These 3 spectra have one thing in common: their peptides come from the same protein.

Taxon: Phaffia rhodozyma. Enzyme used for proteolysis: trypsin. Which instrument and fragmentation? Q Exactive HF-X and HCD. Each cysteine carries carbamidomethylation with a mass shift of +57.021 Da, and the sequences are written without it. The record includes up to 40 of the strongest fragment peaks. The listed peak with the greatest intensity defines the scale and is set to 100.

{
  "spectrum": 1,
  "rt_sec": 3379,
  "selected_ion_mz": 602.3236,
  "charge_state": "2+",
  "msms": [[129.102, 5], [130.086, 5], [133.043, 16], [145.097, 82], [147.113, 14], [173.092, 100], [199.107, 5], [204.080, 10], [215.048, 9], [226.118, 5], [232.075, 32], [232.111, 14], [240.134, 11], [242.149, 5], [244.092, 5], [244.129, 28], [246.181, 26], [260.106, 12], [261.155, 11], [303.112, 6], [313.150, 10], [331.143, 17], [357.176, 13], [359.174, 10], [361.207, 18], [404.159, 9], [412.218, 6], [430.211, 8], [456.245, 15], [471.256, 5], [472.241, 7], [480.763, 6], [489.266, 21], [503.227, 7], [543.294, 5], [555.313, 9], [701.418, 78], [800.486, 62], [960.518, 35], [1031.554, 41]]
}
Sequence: TAACVVLQDVK [firm]
Matched peaks: {"b2": 173.09, "a2": 145.10, "y6": 701.42, "y7": 800.49, "y9": 1031.55, "y8": 960.52, "int AC": 232.08, "b3": 244.13, "y2": 246.18, "y4": 489.27, "y3": 361.21, "int ACV": 331.14, "Imm-C(cam)": 133.04, "int VLQD": 456.25, "int CV-CO": 232.11, "y1": 147.11, "int LQD": 357.18, "int CV": 260.11, "int CVV": 359.17, "int AC-CO": 204.08, "b4": 404.16, "int ACVV": 430.21, "b5": 503.23, "y4-NH3": 472.24, "int AAC": 303.11, "y8(2+)": 480.76, "y1-H2O": 129.10, "int QD": 244.09, "b3-H2O": 226.12, "int LQ": 242.15, "y4-H2O": 471.26, "y1-NH3": 130.09}

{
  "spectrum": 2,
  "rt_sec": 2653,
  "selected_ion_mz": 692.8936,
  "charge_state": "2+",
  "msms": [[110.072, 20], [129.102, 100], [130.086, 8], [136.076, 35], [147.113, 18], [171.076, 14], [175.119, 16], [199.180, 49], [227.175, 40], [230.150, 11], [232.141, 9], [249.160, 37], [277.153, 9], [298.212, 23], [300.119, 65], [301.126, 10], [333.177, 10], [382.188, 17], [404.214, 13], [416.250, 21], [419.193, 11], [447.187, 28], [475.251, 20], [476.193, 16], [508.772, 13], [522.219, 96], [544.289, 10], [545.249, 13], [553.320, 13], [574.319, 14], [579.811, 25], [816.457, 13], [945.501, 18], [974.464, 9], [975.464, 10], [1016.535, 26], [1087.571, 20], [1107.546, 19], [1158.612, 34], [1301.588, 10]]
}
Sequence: LLAAAEK(gg)VAAGEK [firm]
Matched peaks: {"y1-H2O": 129.10, "a2": 199.18, "b2": 227.18, "y11": 1158.61, "y9": 1016.54, "y11(2+)": 579.81, "b3": 298.21, "y5": 475.25, "y10": 1087.57, "y1": 147.11, "y8": 945.50, "y6": 574.32, "y9(2+)": 508.77, "y7": 816.46, "y4": 404.21, "y3": 333.18, "y10(2+)": 544.29, "y1-NH3": 130.09}

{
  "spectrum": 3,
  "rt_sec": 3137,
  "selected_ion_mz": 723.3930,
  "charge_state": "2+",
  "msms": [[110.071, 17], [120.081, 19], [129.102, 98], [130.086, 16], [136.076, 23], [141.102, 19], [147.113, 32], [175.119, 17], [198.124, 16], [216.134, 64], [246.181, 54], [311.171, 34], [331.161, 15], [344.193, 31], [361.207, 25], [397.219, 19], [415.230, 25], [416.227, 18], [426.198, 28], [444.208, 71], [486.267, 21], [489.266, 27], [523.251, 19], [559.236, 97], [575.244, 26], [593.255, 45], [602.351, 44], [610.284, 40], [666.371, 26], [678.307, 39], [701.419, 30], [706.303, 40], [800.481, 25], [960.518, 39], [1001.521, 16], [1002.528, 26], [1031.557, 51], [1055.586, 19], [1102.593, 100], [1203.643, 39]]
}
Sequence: K(gg)TAACVVLQDVK [firm]
Matched peaks: {"y10": 1102.59, "y1-H2O": 129.10, "y2": 246.18, "y9": 1031.56, "y5": 602.35, "y11": 1203.64, "y8": 960.52, "y1": 147.11, "b2": 344.19, "y6": 701.42, "y4": 489.27, "y7": 800.48, "b3": 415.23, "y3": 361.21, "b4": 486.27, "b3-H2O": 397.22, "y1-NH3": 130.09}

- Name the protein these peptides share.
  60S ribosomal protein L8 (A0A0F7SPL4).

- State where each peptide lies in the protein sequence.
  LLAAAEKVAAGEK (111-123), KTAACVVLQDVK (196-207), TAACVVLQDVK (197-207).

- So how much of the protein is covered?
  The coverage comes to 25 of 267 residues, or 9%.